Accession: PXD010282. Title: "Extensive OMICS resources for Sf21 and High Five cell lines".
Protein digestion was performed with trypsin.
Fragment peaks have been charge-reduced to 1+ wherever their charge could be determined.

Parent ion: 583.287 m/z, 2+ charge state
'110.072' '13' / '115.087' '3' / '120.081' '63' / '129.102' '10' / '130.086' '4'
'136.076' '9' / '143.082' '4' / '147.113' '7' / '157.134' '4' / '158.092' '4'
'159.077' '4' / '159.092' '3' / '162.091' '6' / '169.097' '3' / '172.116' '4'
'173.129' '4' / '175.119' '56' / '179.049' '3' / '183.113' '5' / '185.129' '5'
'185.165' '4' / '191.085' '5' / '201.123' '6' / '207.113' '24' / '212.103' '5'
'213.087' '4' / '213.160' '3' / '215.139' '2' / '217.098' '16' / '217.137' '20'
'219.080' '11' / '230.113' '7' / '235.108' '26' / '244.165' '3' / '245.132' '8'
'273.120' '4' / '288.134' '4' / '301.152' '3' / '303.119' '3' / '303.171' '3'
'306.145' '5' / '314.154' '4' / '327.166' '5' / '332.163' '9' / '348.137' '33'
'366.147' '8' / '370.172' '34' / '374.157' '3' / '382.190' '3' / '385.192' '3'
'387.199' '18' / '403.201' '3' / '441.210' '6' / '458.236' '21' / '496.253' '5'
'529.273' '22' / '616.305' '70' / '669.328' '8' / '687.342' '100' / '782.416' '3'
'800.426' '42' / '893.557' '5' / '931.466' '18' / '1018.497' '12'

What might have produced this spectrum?
FSMLASAAPDR, 99%

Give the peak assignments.
687.34,y7
616.31,y6
120.08,immonium F
175.12,y1
800.43,y8
370.17,y3-NH3
348.14,b3-H2O
235.11,b2
207.11,a2
529.27,y5
458.24,y4
217.14,internal-ML-CO
931.47,y9
387.20,y3
217.10,b2-H2O
1018.50,y10
219.08,internal-SM
332.16,internal-SML
669.33,y7-H2O
245.13,internal-ML
366.15,b3
230.11,internal-ASA
441.21,y4-NH3
191.09,internal-SM-CO
327.17,internal-SAAP
185.13,internal-LA
212.10,internal-ASA-H2O
213.09,internal-PD
158.09,y1-NH3
143.08,internal-AA
157.13,internal-LA-CO
314.15,internal-SML-H2O
159.08,internal-AS
273.12,y2-NH3
169.10,internal-AP
301.15,internal-ASAA
403.20,internal-SMLA
115.09,internal-AA-CO
782.42,y8-H2O

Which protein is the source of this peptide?
Chromatin target of PRMT1 protein-like isoform X1 (LOC118278107, A0A9R0DH43, Spodoptera frugiperda), residues 20 to 30 (not unique: other genes encoding it, 1).